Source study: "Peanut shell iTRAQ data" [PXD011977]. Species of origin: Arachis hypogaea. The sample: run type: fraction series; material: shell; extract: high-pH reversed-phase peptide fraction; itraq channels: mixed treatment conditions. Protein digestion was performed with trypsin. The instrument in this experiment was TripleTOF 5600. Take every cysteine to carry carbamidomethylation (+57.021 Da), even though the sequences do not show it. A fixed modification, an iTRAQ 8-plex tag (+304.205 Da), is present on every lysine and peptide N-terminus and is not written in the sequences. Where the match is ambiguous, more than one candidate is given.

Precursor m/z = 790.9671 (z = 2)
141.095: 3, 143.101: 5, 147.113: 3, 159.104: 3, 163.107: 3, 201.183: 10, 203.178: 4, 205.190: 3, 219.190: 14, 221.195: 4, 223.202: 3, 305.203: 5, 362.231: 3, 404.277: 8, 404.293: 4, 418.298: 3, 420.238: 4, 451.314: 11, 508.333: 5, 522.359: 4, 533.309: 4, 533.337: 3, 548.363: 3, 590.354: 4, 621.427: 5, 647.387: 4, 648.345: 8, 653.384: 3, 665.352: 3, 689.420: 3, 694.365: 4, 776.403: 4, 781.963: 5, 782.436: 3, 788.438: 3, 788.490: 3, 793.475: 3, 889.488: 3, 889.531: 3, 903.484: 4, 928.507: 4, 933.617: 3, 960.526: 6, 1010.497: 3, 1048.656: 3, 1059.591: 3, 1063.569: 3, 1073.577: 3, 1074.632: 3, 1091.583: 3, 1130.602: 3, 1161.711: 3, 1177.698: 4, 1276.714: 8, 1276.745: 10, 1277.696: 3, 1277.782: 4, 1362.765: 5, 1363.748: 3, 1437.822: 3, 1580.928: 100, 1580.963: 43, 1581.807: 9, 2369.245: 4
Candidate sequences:
1. VEDQIALGK | fairly confident
Formula: C56[13C]14H121N17[15N]2O21; Calculated mass: 1579.9395 Da; Error: -12.5 ppm; Matched intensity: 38%; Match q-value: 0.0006; Neutral mass: 1579.920 Da; Residues whose order the peaks leave open: E2-D3
Ion assignments:
141.095: 3 unassigned, 143.101: 5 unassigned, 147.113: 3 unassigned, 159.104: 3 unassigned, 163.107: 3 unassigned, 201.183: 10 unassigned, 203.178: 4 unassigned, 205.190: 3 unassigned, 219.190: 14 unassigned, 221.195: 4 unassigned, 223.202: 3 unassigned, 305.203: 5 unassigned, 362.231: 3 unassigned, 404.277: 8 b1, 404.293: 4 unassigned, 418.298: 3 unassigned, 420.238: 4 unassigned, 451.314: 11 y1, 508.333: 5 y2, 522.359: 4 unassigned, 533.309: 4 unassigned, 533.337: 3 unassigned, 548.363: 3 unassigned, 590.354: 4 unassigned, 621.427: 5 y3, 647.387: 4 unassigned, 648.345: 8 b3, 653.384: 3 unassigned, 665.352: 3 unassigned, 689.420: 3 unassigned, 694.365: 4 unassigned, 776.403: 4 b4, 781.963: 5 prec-H2O++, 782.436: 3 unassigned, 788.438: 3 unassigned, 788.490: 3 unassigned, 793.475: 3 unassigned, 889.488: 3 b5, 889.531: 3 unassigned, 903.484: 4 unassigned, 928.507: 4 unassigned, 933.617: 3 unassigned, 960.526: 6 b6, 1010.497: 3 unassigned, 1048.656: 3 unassigned, 1059.591: 3 unassigned, 1063.569: 3 unassigned, 1073.577: 3 unassigned, 1074.632: 3 unassigned, 1091.583: 3 unassigned, 1130.602: 3 unassigned, 1161.711: 3 unassigned, 1177.698: 4 unassigned, 1276.714: 8 unassigned, 1276.745: 10 unassigned, 1277.696: 3 unassigned, 1277.782: 4 unassigned, 1362.765: 5 unassigned, 1363.748: 3 unassigned, 1437.822: 3 unassigned, 1580.928: 100 prec, 1580.963: 43 unassigned, 1581.807: 9 unassigned, 2369.245: 4 unassigned